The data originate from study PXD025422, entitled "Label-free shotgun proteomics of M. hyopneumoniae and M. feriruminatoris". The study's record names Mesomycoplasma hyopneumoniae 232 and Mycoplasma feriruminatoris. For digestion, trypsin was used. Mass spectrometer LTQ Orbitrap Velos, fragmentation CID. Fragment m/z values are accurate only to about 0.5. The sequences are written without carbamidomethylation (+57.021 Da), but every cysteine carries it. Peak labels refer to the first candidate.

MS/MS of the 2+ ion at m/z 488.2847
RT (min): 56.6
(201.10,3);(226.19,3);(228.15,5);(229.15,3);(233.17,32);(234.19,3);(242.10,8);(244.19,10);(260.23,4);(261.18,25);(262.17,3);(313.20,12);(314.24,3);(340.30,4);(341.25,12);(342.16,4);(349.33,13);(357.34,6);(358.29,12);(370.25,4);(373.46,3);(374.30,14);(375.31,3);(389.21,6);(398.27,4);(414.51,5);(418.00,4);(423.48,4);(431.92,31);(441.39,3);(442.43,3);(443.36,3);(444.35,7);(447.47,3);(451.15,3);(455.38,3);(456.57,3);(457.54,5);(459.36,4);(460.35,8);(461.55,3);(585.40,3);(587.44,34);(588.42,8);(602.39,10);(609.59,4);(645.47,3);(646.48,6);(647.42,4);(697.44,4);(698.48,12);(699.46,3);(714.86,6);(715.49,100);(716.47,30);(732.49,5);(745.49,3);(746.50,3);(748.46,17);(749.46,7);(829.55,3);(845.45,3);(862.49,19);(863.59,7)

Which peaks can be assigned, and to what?
  260.23 y2 +LK
  374.30 y3 +N
  587.44 y5 +NV
  715.49 y6 +Q
  358.29 y6++
  862.49 y7 +F
  431.92 y7++
  261.18 b2 +LF
  389.21 b3 +Q
  602.39 b5 +NV
  829.55 b7 +NL
  357.34 y3-NH3
  455.38 y4-H2O
  697.44 y6-H2O
  244.19 b2-NH3
  585.40 b5-NH3
  233.17 a2
  698.48 y6-NH3 or b6-H2O
  375.31 y3 isotope
  588.42 y5 isotope
  863.59 y7 isotope

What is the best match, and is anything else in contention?
1. LFQNVNLK, 99%

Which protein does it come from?
ABC transporter ATP binding protein (mhp171, Q601N1, Mesomycoplasma hyopneumoniae), residues 16 to 23.

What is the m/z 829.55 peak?
You are looking at b7 at m/z 829.55, which corresponds to the first 7 residues (LFQNVNL), charge 1+.

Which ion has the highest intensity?
You are looking at y6 at m/z 715.49, which corresponds to the last 6 residues (QNVNLK), charge 1+.